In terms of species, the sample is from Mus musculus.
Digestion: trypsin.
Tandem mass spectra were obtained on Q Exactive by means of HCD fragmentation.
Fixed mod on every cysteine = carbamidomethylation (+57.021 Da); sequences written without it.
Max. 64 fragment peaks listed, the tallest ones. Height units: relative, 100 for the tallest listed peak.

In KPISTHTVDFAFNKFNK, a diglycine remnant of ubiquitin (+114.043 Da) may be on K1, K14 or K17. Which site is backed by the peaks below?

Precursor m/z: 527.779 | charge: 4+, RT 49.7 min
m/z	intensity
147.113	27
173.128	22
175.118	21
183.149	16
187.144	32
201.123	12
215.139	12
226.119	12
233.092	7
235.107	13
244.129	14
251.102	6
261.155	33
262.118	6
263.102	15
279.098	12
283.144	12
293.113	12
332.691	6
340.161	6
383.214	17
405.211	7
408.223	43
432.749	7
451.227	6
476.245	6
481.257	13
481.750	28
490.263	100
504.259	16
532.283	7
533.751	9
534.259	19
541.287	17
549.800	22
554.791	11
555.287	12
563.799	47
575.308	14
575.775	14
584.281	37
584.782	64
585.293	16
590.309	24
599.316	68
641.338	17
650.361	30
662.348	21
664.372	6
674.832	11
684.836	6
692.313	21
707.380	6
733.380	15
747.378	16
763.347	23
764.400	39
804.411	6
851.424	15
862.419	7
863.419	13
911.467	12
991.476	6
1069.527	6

The residue carrying it is K14: KPISTHTVDFAFNK[+114.0429]FNK. Ion evidence (y1 at 147.113 and y3 at 408.223) fits K14, not K17. Ion evidence (b9++ at 490.263, b10++ at 563.799 and b11++ at 599.316) fits K14, not K1.

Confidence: 0.99
Peaks accounted for: b9++ at 490.263; b11++ at 599.316; b10++ at 563.799; y3 at 408.223; y5 at 764.400; y2 at 261.155; y4 at 650.361; b9-NH3++ at 481.750; y1 at 147.113; b11-H2O++ at 590.309; internal IS-CO at 173.128; b7++ at 383.214; y5-NH3 at 747.378; internal FNK[+114.0429] at 504.259; internal DF at 263.102; y2-NH3 at 244.129; internal DF-CO at 235.107; b9-H2O++ at 481.257; y6 at 911.467; b10-NH3++ at 555.287; internal IS at 201.123; b10-H2O++ at 554.791; b8++ at 432.749; internal THT at 340.161; b6 at 664.372; b6++ at 332.691; internal FN at 262.118